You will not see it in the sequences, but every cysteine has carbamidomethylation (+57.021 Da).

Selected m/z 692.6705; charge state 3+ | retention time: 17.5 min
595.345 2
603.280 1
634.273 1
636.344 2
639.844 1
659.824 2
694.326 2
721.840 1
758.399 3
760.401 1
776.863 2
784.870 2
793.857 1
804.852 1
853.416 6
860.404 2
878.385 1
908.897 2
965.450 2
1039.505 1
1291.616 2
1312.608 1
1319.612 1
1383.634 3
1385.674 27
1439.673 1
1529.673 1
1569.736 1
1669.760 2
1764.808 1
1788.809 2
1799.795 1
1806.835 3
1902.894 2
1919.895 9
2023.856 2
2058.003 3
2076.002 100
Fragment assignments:
* 595.345 = y5+
* 758.399 = y6+ +Y
* 1039.505 = y9+ +SGH
* 1312.608 = y12+ +SAD
* 1383.634 = y13+ +A
* 784.870 = y15++ +QG
* 853.416 = y16++ +H
* 1806.835 = y17+ +T
* 1919.895 = y18+ +I
* 636.344 = b6+
* 1669.760 = b17+
* 908.897 = b18++ +F
* 965.450 = b19++ +I
* 1788.809 = y17-H2O+
* 1902.894 = y18-NH3+
* 1799.795 = b18-NH3+
* 2076.002 = p+
Top hit: GVITHQGASADSGHYTSFIK (near certain)
PTMs: none | Monoisotopic mass: 2075.0072 Da | Explained intensity: 71% | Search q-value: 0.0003 | Order not fixed by the main ion series: G1-V2, S9-D11, S12-H14, T16-S17

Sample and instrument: Sampled organism(s): Periconia digitata. Sample details: strain: Y3 (CNCM I-4278); material: mycelium. Digest: trypsin. Spectra from timsTOF Pro.